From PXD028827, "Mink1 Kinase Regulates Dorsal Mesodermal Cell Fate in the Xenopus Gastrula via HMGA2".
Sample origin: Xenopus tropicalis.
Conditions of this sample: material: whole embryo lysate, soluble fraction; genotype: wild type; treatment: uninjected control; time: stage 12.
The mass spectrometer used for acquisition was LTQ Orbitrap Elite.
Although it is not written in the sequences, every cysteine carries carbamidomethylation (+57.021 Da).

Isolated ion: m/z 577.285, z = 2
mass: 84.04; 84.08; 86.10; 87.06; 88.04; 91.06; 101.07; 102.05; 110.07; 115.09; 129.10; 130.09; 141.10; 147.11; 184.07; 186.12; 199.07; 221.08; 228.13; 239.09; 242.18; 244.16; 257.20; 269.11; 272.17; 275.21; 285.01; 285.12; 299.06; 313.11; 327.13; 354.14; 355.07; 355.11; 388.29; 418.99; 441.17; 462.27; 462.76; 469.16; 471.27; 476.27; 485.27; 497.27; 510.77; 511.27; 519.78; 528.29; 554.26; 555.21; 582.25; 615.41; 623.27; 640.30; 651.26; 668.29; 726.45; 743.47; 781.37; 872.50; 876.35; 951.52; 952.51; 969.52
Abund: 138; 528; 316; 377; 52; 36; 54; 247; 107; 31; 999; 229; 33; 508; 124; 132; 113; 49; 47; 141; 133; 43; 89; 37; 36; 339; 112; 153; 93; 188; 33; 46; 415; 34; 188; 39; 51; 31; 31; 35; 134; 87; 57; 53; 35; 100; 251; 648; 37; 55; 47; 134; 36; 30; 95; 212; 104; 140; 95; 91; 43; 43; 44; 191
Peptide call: NS(+79.97)EQNILKK
Confidence: confident, 99%
Mods: phosphorylation on S2 | Elemental formula: C45H81N14O19P | Backbone bonds with an ion: 5 of 8 | Measured neutral mass: 1152.555 Da
Peak annotations: 129.10 (y1-H2O), 528.29 (parent-H3PO4++), 84.08 (imm. K-NH3), 147.11 (y1), 87.06 (a1), 275.21 (y2), 86.10 (imm. L/I), 102.05 (imm. E), 130.09 (y1-NH3), 668.29 (b6-H3PO4), 313.11 (b3-H3PO4), 388.29 (y3), 743.47 (y6), 84.04 (imm. E-H2O), 615.41 (y5), 471.27 (y8-H3PO4++), 242.18 (internal LK), 184.07 (b2-H3PO4), 726.45 (y6-NH3), 781.37 (b7-H3PO4), 257.20 (y2-H2O), 555.21 (b5-H3PO4), 101.07 (imm. Q), 441.17 (b4-H3PO4), 228.13 (internal NI)